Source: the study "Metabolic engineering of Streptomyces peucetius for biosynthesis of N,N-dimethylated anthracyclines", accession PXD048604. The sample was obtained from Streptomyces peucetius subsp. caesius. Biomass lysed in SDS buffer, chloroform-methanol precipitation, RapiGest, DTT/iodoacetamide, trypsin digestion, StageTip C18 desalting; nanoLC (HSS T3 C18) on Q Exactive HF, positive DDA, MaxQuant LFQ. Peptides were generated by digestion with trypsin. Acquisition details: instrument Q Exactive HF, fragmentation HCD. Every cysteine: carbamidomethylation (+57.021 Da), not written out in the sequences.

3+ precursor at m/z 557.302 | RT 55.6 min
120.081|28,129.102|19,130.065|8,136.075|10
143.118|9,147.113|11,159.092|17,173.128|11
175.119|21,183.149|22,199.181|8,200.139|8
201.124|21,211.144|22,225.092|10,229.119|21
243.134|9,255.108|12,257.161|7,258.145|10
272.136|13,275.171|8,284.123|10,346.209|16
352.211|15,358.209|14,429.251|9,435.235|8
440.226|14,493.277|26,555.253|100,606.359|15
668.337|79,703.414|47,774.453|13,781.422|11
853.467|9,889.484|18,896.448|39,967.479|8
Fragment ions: y(1) = 147.11 | y(2) = 275.17 | y(3) = 346.21 | y(4) = 493.28 | y(5) = 606.36 | y(6) = 703.41 | y(6)^2 = 352.21 | y(7) = 774.45 | y(8) = 889.48 | b(2) = 272.14 | b(4) = 440.23 | b(5) = 555.25 | b(6) = 668.34 | b(7) = 781.42 | b(8) = 896.45 | b(9) = 967.48 | y(1)-H2O = 129.10 | y(2)-H2O = 257.16 | y(2)-NH3 = 258.15 | b(2)-NH3 = 255.11 | int(PL-CO) = 183.15 | int(DL-CO) = 201.12 | int(PL) = 211.14 | int(DL) = 229.12 | int(PAD) = 284.12 | int(APLF) = 429.25 | imm. F = 120.08
Top candidate: DRPADLLDAPLFAQK, probability 99%
Mods: none; Molecular formula: C75H120N20O23; Calculated monoisotopic mass: 1668.8835 Da; Observed mass: 1668.884 Da